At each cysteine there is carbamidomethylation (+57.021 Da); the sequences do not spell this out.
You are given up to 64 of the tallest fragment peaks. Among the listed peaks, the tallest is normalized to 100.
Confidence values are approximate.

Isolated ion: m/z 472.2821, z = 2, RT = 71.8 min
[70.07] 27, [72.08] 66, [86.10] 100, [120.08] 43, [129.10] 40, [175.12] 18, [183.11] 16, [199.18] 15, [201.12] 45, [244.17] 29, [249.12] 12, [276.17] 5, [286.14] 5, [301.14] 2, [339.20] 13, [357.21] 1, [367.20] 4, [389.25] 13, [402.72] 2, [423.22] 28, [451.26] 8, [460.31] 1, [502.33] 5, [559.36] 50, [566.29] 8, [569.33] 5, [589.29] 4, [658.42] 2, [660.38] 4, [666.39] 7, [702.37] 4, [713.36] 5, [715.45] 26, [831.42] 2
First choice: EVGVGLITR
How sure: very high, 99%
Mods: none
Chemical formula: C41H74N12O13
Precursor error: -0.2 ppm
Explained intensity: 55%
Bonds covered: 7 of 8
Protein: Fatty acid-binding protein homolog 6 (lbp-6, O01812)
Taxon: Caenorhabditis elegans
Observed mass: 942.550 Da
Fragment annotation:
[70.07] 27 <?>, [72.08] 66 <imm(V)>, [86.10] 100 <imm(L/I)>, [120.08] 43 <?>, [129.10] 40 <?>, [175.12] 18 <y(1)>, [183.11] 16 <?>, [199.18] 15 <?>, [201.12] 45 <a(2)>, [244.17] 29 <?>, [249.12] 12 <?>, [276.17] 5 <y(2)>, [286.14] 5 <b(3)>, [301.14] 2 <?>, [339.20] 13 <?>, [357.21] 1 <?>, [367.20] 4 <b(4)-H2O>, [389.25] 13 <y(3)>, [402.72] 2 <?>, [423.22] 28 <?>, [451.26] 8 <?>, [460.31] 1 <?>, [502.33] 5 <y(4)>, [559.36] 50 <y(5)>, [566.29] 8 <?>, [569.33] 5 <?>, [589.29] 4 <?>, [658.42] 2 <y(6)>, [660.38] 4 <?>, [666.39] 7 <?>, [702.37] 4 <?>, [713.36] 5 <?>, [715.45] 26 <y(7)>, [831.42] 2 <?>

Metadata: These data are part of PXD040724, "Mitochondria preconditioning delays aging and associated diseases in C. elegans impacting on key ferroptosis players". Species sampled: Caenorhabditis elegans. Recorded for this sample: material: whole worms; extract: tryptic digest of worm lysate. Digest: trypsin. The mass spectrometer used for acquisition was Q Exactive.